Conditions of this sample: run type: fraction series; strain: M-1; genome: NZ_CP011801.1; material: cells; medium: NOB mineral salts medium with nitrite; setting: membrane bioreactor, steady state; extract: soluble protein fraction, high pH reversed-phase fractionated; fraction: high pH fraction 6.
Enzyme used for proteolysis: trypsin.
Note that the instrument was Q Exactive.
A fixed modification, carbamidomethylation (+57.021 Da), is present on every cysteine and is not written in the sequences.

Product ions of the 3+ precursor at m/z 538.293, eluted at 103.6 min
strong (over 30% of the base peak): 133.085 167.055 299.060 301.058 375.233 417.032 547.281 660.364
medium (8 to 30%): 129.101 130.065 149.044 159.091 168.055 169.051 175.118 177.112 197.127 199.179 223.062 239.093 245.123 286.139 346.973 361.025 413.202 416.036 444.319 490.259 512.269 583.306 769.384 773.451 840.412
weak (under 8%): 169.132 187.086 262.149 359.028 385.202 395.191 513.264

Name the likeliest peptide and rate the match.
APVSEVWALIGDLSR
Assignment confidence: 99%
Runners-up: none in contention

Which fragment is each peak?
547.281 = y5, 375.233 = y3, 660.364 = y6, 159.091 = immonium W, 175.118 = y1, 773.451 = y7, 490.259 = y4, 583.306 = b6, 769.384 = b7, 413.202 = internal PVSE, 512.269 = internal PVSEV, 245.123 = y2-NH3, 286.139 = internal IGD, 262.149 = y2

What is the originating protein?
Coenzyme Q-binding protein COQ10 START domain-containing protein (NITMOv2_4138, A0A0K2GHU2), residues 71 to 85.

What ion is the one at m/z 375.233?
m/z 375.233 corresponds to y3, i.e. the last 3 residues (LSR), charge 1+.

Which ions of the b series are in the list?
b6 and b7.